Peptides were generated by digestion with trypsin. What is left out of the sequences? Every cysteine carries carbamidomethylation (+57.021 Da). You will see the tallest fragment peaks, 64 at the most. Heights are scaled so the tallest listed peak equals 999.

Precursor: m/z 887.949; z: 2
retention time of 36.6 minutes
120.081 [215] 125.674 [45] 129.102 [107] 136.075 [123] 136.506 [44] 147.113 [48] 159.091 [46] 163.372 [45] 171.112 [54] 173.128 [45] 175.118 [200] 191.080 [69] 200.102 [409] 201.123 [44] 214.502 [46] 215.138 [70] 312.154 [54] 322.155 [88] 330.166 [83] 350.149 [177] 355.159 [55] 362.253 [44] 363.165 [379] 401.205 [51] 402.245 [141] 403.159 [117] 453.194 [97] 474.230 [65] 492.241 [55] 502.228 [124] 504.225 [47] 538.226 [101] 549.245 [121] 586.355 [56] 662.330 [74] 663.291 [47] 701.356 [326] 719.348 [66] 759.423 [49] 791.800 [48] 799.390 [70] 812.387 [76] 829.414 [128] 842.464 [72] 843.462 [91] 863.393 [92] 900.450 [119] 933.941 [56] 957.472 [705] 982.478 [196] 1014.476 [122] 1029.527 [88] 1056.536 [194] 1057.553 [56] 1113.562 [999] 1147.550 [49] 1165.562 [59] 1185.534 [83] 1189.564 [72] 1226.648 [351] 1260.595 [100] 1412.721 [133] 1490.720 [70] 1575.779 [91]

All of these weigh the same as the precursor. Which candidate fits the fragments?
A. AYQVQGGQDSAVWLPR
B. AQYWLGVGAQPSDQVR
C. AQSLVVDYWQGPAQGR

B, peptide AQYWLGVGAQPSDQVR. Ion types: b and y; matched: 3 for A, 16 for B and 3 for C.

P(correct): 99%
Fragment assignments: 1113.56 y11; 957.47 y9; 200.10 b2; 363.17 b3; 1226.65 y12; 701.36 y6; 175.12 y1; 1056.54 y10; 350.15 int(YW); 402.25 y3; 1412.72 y13; 829.41 y7; 136.08 Y immonium; 549.25 b4; 900.45 y8; 1575.78 y14; 322.16 int(YW-CO); 812.39 y7-NH3; 662.33 b5; 719.35 b6; 171.11 int(LG); 159.09 W immonium